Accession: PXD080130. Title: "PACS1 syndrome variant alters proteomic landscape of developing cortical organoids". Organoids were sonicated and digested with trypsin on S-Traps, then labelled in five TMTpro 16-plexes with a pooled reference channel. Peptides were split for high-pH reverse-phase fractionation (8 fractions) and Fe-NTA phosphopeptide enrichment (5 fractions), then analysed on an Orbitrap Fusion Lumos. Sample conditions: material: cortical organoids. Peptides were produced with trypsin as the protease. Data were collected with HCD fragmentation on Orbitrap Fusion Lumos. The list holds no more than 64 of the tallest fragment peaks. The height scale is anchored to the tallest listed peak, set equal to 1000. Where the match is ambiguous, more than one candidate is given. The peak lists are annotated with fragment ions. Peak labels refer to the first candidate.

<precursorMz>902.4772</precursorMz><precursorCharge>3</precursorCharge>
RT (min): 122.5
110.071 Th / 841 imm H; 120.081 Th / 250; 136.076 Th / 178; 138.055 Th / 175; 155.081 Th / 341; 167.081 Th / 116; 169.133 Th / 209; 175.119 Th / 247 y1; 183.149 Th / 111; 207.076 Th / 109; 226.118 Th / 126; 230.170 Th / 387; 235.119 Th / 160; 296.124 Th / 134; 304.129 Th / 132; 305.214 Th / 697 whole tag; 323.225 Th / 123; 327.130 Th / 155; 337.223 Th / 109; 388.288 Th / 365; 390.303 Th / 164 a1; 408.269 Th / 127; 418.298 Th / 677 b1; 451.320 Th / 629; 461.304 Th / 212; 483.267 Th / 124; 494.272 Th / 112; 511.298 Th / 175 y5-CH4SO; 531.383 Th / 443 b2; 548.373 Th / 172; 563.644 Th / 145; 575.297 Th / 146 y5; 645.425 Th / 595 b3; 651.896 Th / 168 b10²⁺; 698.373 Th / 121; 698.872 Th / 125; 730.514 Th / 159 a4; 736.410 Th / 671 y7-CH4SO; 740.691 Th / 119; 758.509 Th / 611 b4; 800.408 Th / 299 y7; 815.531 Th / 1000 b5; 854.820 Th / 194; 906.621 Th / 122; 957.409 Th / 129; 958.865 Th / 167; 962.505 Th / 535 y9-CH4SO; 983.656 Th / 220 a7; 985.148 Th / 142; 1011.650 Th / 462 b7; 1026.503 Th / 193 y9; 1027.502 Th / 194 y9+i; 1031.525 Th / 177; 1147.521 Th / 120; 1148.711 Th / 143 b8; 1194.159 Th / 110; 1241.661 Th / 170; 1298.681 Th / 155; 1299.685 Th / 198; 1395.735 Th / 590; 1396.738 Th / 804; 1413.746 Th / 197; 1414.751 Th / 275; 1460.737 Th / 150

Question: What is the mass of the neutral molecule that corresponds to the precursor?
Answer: Using (m/z − 1.00728) × 3, the mass is 2704.410 Da.

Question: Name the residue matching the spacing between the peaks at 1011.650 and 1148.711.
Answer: Peak-to-peak difference 137.061; matches histidine (H), residue mass 137.059.

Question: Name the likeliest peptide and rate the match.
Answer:
#1 [TMTpro]-IINLGPVHPGPLS[Phospho]PEPQPM[Oxidation]GVR, 0.99

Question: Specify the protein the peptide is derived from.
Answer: Type 1 phosphatidylinositol 4,5-bisphosphate 4-phosphatase (PIP4P1, Q86T03), residues 150 to 171.

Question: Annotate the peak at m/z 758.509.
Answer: m/z 758.509 represents b4, namely the first 4 residues (IINL), charge 1+.

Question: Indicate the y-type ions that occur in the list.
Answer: y1, y5, y7 and y9.